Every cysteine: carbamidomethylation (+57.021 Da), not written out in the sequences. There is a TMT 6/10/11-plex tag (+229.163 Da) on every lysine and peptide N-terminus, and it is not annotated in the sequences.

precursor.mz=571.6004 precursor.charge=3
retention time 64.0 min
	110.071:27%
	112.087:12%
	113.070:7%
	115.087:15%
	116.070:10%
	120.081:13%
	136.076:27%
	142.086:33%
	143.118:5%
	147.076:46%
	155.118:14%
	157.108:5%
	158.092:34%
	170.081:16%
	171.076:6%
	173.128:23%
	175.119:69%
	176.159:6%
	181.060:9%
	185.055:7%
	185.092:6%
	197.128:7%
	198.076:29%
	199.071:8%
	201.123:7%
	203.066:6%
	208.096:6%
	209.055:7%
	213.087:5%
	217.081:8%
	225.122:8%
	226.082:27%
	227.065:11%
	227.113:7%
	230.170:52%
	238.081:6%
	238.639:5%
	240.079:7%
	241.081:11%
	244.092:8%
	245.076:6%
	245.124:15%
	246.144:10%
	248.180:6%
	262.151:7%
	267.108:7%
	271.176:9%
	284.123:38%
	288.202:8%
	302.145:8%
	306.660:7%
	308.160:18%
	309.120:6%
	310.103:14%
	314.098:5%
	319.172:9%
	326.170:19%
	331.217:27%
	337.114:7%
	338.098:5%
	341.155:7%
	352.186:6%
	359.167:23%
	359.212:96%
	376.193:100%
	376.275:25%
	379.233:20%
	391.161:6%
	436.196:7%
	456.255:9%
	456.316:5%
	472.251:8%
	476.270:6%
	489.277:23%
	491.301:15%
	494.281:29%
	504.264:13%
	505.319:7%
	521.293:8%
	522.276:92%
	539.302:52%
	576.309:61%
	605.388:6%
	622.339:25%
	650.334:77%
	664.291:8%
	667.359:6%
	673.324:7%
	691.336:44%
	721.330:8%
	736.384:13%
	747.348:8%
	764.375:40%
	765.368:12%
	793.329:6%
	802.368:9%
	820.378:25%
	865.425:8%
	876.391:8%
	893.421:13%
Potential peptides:
1) EYQNEEDSLGGSR - 0.99
PTMs: only the fixed ones; Mass error: -3.4 ppm; Protein match: 2-methoxy-6-polyprenyl-1,4-benzoquinol methylase, mitochondrial (COQ5, Q5HYK3); Location: 154-166; Organism: Homo sapiens; Residues whose order the peaks leave open: none
Matched peaks: 175.119 y1 +R, 262.151 y2 +S, 319.172 y3 +G, 376.193 y4 +G, 489.277 y5 +L, 576.309 y6 +S, 691.336 y7 +D, 820.378 y8 +E, 359.212 b1 +E, 522.276 b2 +Y, 650.334 b3 +Q, 764.375 b4 +N, 893.421 b5 +E, 157.108 y1-H2O, 158.092 y1-NH3, 245.124 y2-NH3, 302.145 y3-NH3, 359.167 y4-NH3, 472.251 y5-NH3, 673.324 y7-H2O, 802.368 y8-H2O, 504.264 b2-H2O, 747.348 b4-NH3, 876.391 b5-NH3, 331.217 a1, 494.281 a2, 622.339 a3, 736.384 a4, 865.425 a5, 173.128 internal SL-CO, 185.055 internal DS-H2O, 201.123 internal SL, 203.066 internal DS, 217.081 internal ED-CO, 226.082 internal NE-H2O, 227.065 internal ED-H2O, 244.092 internal NE, 245.076 internal ED, 112.087 imm(R-NH3), 136.076 imm(Y), 230.170 whole tag

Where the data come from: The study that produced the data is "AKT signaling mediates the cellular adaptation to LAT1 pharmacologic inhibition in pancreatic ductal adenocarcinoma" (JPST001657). The sample was obtained from Homo sapiens. The sample: strain: MIA PaCa-2; material: cells. Proteolysis was carried out with trypsin. Acquisition was done on Q Exactive.